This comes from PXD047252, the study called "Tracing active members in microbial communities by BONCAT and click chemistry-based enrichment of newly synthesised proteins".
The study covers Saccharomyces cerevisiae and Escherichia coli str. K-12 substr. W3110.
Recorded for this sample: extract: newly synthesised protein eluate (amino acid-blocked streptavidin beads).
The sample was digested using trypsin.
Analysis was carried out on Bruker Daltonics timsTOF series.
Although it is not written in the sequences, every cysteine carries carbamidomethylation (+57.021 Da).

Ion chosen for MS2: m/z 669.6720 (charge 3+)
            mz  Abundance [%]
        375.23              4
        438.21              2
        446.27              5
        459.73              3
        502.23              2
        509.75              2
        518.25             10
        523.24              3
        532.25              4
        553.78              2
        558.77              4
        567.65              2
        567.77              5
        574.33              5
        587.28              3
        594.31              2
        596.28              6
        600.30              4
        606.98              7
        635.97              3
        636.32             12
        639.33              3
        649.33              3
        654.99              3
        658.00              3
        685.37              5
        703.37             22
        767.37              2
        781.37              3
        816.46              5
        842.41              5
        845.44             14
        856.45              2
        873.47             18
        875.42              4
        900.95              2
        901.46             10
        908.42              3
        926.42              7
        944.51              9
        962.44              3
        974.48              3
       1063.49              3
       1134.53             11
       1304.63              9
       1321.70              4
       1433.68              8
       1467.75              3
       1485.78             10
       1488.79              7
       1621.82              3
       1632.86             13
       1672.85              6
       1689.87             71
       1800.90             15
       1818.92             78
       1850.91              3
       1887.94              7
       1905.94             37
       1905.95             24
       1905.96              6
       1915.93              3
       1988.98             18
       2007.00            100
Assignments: 375.23 -> y3 +ISR; 446.27 -> y4 +A; 574.33 -> y5 +Q; 703.37 -> y6 +E; 816.46 -> y7 +I; 873.47 -> y8 +G; 944.51 -> y9 +A; 1485.78 -> y13; 1632.86 -> y14 +F; 1689.87 -> y15 +G; 845.44 -> y15++; 1818.92 -> y16 +E; 606.98 -> y16+++; 1905.96 -> y17 +S; 926.42 -> b8; 1063.49 -> b9 +H; 532.25 -> b9++; 1134.53 -> b10 +A; 567.77 -> b10++; 596.28 -> b11++ +G; 1304.63 -> b12 +I; 1433.68 -> b13 +E; 781.37 -> b14++ +Q; 685.37 -> y6-H2O; 856.45 -> y8-NH3; 1321.70 -> y12-NH3; 1672.85 -> y15-NH3; 1800.90 -> y16-H2O; 900.95 -> y16-H2O++; 901.46 -> y16-NH3++; 1887.94 -> y17-H2O; 908.42 -> b8-H2O; 523.24 -> b9-H2O++; 587.28 -> b11-H2O++; 2007.00 -> parent
Candidate peptides:
* TSEGFFRTHAGIEQAISR [secure]
Elemental formula: C87H135N27O28; Calculated mass: 2005.9970 Da; Explained intensity: 73%; Cleavages seen: 13 of 17; From protein: Isocitrate lyase (aceA, P0A9G6); Organism: Escherichia coli; Residues the ladder does not order: F6-T8, I16-R18